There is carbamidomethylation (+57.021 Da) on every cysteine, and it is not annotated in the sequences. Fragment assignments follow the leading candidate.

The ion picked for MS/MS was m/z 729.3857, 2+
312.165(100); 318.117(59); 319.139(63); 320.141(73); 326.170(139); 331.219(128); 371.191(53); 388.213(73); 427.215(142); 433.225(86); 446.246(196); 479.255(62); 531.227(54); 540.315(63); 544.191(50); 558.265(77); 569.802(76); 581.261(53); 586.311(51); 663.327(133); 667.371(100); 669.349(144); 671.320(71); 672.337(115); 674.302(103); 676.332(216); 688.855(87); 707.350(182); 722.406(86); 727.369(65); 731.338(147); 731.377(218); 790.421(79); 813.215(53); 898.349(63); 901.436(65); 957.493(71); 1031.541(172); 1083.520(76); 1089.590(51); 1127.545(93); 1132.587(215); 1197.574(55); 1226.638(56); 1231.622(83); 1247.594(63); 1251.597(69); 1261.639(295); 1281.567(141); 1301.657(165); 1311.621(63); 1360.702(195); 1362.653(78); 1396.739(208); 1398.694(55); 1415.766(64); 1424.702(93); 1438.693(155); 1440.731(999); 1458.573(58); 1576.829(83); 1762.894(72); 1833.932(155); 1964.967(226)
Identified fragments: 331.219: y2 +RR | 446.246: y3 +D | 676.332: y5 +TE | 1031.541: y8 +IEL | 1132.587: y9 +T | 1261.639: y10 +E | 1360.702: y11 +V | 326.170: b3 +PVE | 427.215: b4 +T | 669.349: b6 +IE | 1127.545: b10 | 558.265: y4-NH3 | 901.436: y7-NH3 | 672.337: y11-NH3++
Peptide call: PVETIELTEDRR (prob. 99%)
Elemental formula: C61H104N18O23 | Precursor mass error: +3.2 ppm | Bonds covered: 8 of 11 | Source protein: Multifunctional protein CAD (CAD, P27708) | Location: 505-516 | Protein's organism: Homo sapiens | Peptide ends: one end was not made by the enzyme | Stretches of unproven order: I5-E6, T8-E9

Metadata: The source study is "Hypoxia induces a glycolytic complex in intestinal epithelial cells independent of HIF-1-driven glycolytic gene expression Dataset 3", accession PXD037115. The material is from Homo sapiens. The study asks how hypoxia promotes glycolysis beyond HIF-1-driven transcription of glycolytic enzymes. Rate-limiting glycolytic enzymes were immunoprecipitated from Caco-2 intestinal epithelial cells kept in normoxia or hypoxia (1% O2), and their interactomes were analysed by mass spectrometry. Sample conditions: strain: Caco-2; material: cells. Peptides were produced with trypsin as the protease. Mass spectrometer: Q Exactive. Note that fragments of known charge are reported as if singly charged.